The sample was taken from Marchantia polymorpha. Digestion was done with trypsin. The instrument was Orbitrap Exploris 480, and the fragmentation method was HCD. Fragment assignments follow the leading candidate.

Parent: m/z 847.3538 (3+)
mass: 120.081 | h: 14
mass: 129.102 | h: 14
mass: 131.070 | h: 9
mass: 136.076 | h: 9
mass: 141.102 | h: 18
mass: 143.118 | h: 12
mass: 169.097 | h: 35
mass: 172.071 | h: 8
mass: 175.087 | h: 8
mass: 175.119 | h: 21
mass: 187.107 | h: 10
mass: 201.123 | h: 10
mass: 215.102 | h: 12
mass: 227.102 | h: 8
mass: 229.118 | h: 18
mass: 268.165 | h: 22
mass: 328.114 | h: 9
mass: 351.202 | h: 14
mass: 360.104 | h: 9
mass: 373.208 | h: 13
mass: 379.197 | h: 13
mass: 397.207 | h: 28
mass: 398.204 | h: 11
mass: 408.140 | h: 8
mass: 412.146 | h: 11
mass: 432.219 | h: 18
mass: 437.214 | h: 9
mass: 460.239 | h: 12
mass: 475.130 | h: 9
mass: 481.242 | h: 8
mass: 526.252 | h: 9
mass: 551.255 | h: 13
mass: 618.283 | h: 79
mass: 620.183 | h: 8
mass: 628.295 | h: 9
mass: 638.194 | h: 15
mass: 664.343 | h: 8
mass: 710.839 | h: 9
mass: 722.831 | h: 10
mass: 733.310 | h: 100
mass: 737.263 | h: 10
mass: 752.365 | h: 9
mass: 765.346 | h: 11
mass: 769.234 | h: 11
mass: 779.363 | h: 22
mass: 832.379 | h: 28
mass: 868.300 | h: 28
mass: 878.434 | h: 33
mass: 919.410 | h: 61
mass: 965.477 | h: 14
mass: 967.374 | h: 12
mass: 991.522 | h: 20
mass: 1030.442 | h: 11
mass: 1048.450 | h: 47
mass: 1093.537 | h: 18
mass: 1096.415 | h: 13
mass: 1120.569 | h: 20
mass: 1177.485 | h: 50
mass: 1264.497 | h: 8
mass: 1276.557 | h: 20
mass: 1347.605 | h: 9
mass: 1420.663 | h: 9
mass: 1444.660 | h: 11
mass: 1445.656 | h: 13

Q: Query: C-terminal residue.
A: R (arginine).

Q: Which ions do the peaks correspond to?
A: Y immonium (136.076); int. PA-CO (141.102); int. PA (169.097); y1 (175.119); a2 (187.107); int. VE-CO (201.123); b2 (215.102); int. EP (227.102); int. VE (229.118); int. PAV (268.165); int. DDE (360.104); int. VEPA (397.207); int. DEY (408.140); y3 (432.219); int. DDDE (475.130); int. PAVEE (526.252); y5 (618.283); y13^2 (722.831); y6 (733.310); b6 (737.263); y7 (832.379); b7 (868.300); y8 (919.410); b8 (967.374); y9-H2O (1030.442); y9 (1048.450); b9 (1096.415); y10 (1177.485); b11 (1264.497); y11 (1276.557); y12 (1347.605); y13 (1444.660); y13 iso1 (1445.656)

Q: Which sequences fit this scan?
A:
- VDDDEYMVEPAVEESVN(+0.98)GEQER	99%

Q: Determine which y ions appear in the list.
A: y1, y3, y5, y6, y7, y8, y9, y10, y11, y12 and y13.

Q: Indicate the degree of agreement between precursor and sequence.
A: Theoretical m/z 847.3588; mass error -5.8 ppm.